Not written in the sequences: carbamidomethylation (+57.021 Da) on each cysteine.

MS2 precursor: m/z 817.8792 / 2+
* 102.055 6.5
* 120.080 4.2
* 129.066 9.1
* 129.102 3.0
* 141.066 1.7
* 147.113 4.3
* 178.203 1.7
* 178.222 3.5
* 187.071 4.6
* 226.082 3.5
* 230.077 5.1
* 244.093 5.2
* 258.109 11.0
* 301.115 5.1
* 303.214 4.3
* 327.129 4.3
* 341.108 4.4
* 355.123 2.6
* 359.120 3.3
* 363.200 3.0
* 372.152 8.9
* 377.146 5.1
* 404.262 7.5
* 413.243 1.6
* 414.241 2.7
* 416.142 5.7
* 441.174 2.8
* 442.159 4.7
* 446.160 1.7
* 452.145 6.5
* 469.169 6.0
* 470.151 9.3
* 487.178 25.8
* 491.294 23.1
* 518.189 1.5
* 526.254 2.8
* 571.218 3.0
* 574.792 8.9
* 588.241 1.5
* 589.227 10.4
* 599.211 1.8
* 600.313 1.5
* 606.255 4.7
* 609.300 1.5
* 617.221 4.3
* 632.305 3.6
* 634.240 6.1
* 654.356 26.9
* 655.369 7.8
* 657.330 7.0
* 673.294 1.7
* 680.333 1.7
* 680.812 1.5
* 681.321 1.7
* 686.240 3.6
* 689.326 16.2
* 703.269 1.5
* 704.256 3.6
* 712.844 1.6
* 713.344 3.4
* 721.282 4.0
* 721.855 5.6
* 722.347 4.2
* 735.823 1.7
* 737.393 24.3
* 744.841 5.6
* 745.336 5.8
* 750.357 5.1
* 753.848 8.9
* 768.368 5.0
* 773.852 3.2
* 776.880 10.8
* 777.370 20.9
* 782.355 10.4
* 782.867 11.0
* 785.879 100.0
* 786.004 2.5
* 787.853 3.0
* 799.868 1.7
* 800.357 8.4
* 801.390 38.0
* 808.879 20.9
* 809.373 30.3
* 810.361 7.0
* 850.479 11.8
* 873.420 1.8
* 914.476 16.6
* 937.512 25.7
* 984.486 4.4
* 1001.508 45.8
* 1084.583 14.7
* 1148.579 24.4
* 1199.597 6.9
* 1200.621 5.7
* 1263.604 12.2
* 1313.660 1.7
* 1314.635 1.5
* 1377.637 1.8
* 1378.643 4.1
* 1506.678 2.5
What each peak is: 147.113 = y1, 303.214 = y2, 404.262 = y3, 491.294 = y4, 654.356 = y5, 801.390 = y6, 914.476 = y7, 1001.508 = y8, 1148.579 = y9, 574.792 = y9(2+), 1263.604 = y10, 632.305 = y10(2+), 1377.637 = y11, 689.326 = y11(2+), 1506.678 = y12, 753.848 = y12(2+), 782.355 = y13(2+), 129.066 = b2, 258.109 = b3, 372.152 = b4, 487.178 = b5, 634.240 = b6, 721.282 = b7, 129.102 = y1-H2O, 737.393 = y6-CH4SO, 850.479 = y7-CH4SO, 937.512 = y8-CH4SO, 984.486 = y8-NH3, 1084.583 = y9-CH4SO, 1199.597 = y10-CH4SO, 600.313 = y10-CH4SO(2+), 1313.660 = y11-CH4SO, 657.330 = y11-CH4SO(2+), 680.812 = y11-NH3(2+), 721.855 = y12-CH4SO(2+), 745.336 = y12-NH3(2+), 750.357 = y13-CH4SO(2+), 773.852 = y13-NH3(2+), 355.123 = b4-NH3, 469.169 = b5-H2O, 470.151 = b5-NH3, 617.221 = b6-NH3, 703.269 = b7-H2O, 704.256 = b7-NH3, 735.823 = b13-H2O(2+), 606.255 = a6, 785.879 = p-CH4SO(2+), 808.879 = p-H2O(2+), 187.071 = internal GE, 226.082 = internal EN-H2O, 230.077 = internal ND, 244.093 = internal EN, 301.115 = internal GEN, 341.108 = internal END-H2O, 359.120 = internal END, 377.146 = internal NDF, 416.142 = internal GEND, 102.055 = E immonium, 120.080 = F immonium, 655.369 = y5 13C, 681.321 = y11-NH3(2+) 13C, 722.347 = y12-CH4SO(2+) 13C, 782.867 = y13(2+) 13C, 809.373 = p-H2O(2+) 13C
Candidates, best first:
  AGENDFSIM[Oxidation]YSTRK, 99%
Mods: oxidation on M9
Matched intensity: 83%
Cleavages seen: 13 of 13
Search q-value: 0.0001
Neutral mass: 1633.744 Da
Residues the ladder does not order: none

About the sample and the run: Sample details: run type: standard; material: synthetic tryptic peptide pool. MS/MS on Orbitrap Fusion ETD, fragmentation by HCD. Material: synthetic peptides.